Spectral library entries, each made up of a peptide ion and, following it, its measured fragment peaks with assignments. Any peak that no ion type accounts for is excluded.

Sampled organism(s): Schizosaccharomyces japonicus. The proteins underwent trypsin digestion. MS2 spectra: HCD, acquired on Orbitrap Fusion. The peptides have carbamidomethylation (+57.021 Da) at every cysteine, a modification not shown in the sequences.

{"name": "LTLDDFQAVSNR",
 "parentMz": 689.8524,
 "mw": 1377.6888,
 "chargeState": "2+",
 "peakList": {"187.145": [19, "a2"],"215.140": [26, "b2"],"376.198": [35, "y3"],"475.265": [32, "y4"],"546.302": [45, "y5"],"674.360": [52, "y6"],"680.844": [17, "precursor-H2O^2"],"821.433": [40, "y7"],"936.460": [55, "y8"],"1051.491": [100, "y9"],"1164.568": [63, "y10"]}}
Posterior probability: 99%

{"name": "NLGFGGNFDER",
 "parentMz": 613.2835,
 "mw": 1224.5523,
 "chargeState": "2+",
 "peakList": {"120.081": [9, "imm F"],"200.140": [39, "a2"],"228.135": [20, "b2"],"304.162": [13, "y2"],"794.346": [51, "y7"],"941.416": [28, "y8"],"998.440": [100, "y9"]}}
Posterior probability: 99%

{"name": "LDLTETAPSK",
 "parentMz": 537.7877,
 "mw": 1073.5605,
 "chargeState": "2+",
 "peakList": {"201.123": [25, "a2"],"229.118": [36, "b2"],"331.198": [60, "y3"],"402.236": [13, "y4"],"503.283": [36, "y5"],"614.312": [15, "y6-H2O"],"632.326": [64, "y6"],"733.373": [100, "y7"],"846.456": [79, "y8"],"943.479": [12, "y9-H2O"],"961.484": [73, "y9"]}}
Posterior probability: 99%